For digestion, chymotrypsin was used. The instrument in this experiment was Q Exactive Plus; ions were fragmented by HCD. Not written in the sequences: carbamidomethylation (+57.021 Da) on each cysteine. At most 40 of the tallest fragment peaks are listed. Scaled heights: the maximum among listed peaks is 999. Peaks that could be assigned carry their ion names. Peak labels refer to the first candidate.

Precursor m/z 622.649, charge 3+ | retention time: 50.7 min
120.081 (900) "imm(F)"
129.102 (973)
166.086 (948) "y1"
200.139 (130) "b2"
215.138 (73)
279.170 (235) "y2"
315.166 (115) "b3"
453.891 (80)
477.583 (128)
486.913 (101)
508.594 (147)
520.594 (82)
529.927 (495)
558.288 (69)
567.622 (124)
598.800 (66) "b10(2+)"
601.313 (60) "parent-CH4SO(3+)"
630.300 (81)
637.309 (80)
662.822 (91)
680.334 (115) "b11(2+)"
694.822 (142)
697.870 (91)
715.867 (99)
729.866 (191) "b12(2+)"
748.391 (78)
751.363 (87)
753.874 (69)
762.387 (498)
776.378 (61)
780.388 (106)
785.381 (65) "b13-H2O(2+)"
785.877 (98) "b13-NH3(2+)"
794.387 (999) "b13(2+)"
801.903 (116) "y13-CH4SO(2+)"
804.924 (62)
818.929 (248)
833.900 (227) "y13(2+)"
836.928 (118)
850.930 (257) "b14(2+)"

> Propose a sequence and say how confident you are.
AKDKANM[Oxidation]QHRYVELF (confidence 98%)